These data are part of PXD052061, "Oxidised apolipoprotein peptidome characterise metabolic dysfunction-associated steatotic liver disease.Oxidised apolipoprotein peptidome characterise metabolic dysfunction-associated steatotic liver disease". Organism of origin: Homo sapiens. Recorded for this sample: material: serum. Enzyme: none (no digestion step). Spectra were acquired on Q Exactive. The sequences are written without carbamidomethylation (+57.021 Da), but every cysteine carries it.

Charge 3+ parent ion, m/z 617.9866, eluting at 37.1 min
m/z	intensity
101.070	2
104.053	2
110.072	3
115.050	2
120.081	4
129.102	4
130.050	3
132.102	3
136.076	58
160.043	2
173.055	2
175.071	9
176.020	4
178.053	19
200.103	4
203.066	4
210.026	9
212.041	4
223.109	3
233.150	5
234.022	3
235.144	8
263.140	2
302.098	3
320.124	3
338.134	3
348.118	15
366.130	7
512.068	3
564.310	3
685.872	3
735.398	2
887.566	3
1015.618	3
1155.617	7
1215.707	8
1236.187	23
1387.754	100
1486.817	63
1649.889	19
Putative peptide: DSYVGDEAQSKRGILTL, 99%
Calculated monoisotopic mass: 1850.9374 Da; Bonds covered: 8 of 16; Neutral mass: 1850.938 Da; Order not fixed by the main ion series: D1-S2, G5-D6, E7-A8, S10-L15
Labelled peaks: y13 at 1387.754 | y14 at 1486.817 | imm Y at 136.076 | y15 at 1649.889 | b3-H2O at 348.118 | a2 at 175.071 | int YV-CO at 235.144 | y11 at 1215.707 | b3 at 366.130 | y2 at 233.150 | b2 at 203.066 | int AQ at 200.103 | y9 at 1015.618 | y8 at 887.566 | y1 at 132.102 | y13-NH3²⁺ at 685.872 | a3 at 338.134 | int GDE at 302.098 | int YV at 263.140 | int GD at 173.055 | imm Q at 101.070 | y14-NH3²⁺ at 735.398